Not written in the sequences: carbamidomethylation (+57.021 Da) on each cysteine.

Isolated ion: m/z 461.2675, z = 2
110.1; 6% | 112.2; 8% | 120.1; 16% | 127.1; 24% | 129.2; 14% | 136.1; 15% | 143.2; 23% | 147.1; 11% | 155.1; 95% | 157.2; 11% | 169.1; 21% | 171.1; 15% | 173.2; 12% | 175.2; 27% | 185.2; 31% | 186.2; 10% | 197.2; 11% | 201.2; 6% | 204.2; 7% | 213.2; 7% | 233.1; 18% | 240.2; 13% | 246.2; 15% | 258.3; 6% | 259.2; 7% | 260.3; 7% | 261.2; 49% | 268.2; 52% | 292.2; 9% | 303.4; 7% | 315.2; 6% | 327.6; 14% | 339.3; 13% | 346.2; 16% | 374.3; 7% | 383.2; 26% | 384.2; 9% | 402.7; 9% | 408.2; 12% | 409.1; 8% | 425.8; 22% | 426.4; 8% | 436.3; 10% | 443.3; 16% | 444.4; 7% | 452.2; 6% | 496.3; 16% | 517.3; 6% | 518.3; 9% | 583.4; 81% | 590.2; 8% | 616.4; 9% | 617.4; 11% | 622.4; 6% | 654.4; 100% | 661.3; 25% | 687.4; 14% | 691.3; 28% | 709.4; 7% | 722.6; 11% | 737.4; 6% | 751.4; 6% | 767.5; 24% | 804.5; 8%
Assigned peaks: immonium Y 136.1, a2 or y1-H2O 157.2, y1 175.2, b2 185.2, y2 246.2, a3 258.3, b3-H2O 268.2, b4-H2O 339.3, b5-NH3 496.3, y6 737.4
Proposed peptide: IATARYAR [90%]
Modifications: none
Chemical formula: C40H68N14O11
Error: +1.4 ppm
Matched intensity: 17%
Bonds covered: 3 of 7
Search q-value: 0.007
Neutral mass: 920.520 Da

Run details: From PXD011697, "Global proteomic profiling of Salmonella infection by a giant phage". Source organism: Salmonella phage SPN3US. Experimental condition: material: cells; medium: M9CA medium with glucose. Protein digestion was performed with trypsin. Data acquired on Orbitrap Fusion Lumos. The fragment scans are low resolution (about ±0.5 m/z).